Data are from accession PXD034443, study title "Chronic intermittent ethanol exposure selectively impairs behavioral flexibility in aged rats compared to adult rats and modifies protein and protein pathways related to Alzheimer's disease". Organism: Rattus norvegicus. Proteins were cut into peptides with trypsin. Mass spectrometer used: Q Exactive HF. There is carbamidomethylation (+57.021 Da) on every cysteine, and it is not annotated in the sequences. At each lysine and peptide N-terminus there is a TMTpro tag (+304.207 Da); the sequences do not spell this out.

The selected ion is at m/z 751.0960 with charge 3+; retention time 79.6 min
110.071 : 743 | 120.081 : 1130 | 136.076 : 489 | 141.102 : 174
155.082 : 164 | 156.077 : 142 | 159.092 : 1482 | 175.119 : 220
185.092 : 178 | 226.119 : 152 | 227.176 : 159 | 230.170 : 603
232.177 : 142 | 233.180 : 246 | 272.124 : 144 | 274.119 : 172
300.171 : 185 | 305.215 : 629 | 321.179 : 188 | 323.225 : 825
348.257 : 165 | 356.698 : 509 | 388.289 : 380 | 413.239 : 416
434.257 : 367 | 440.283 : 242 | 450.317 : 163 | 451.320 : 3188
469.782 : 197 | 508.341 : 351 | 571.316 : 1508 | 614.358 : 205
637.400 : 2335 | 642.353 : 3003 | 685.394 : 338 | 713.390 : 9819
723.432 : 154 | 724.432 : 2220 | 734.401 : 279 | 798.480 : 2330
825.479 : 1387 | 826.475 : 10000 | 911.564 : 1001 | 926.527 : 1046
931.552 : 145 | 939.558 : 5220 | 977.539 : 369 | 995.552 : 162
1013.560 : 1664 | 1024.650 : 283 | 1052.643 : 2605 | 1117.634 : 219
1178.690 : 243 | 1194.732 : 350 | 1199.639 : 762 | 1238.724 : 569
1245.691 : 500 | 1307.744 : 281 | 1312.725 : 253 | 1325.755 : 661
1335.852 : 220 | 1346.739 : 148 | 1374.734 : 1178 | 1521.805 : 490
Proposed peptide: EHAAIILWSTTSWK - 99%
Formula: C93[13C]14H165N21[15N]4O27
Theoretical neutral mass: 2250.2658 Da
Mass error: +0.2 ppm
Intensity explained: 83%
Cleavages seen: 13 of 13
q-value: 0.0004
From protein: Elongator complex protein 2 (Elp2, Q496Z0)
Residues: 590-603
Taxon: Rattus norvegicus
Matched peaks:
- 451.320: y1
- 637.400: y2
- 724.432: y3
- 825.479: y4
- 413.239: y4(2+)
- 926.527: y5
- 1013.560: y6
- 1199.639: y7
- 1312.725: y8
- 434.257: b1
- 571.316: b2
- 642.353: b3
- 713.390: b4
- 826.475: b5
- 939.558: b6
- 1052.643: b7
- 1238.724: b8
- 1325.755: b9
- 995.552: y6-18
- 1307.744: b9-18
- 614.358: a3
- 685.394: a4
- 798.480: a5
- 911.564: a6
- 1024.650: a7
- 227.176: internal II
- 274.119: internal WS
- 300.171: internal LW
- 110.071: H immonium
- 159.092: W immonium
- 305.215: cleaved tag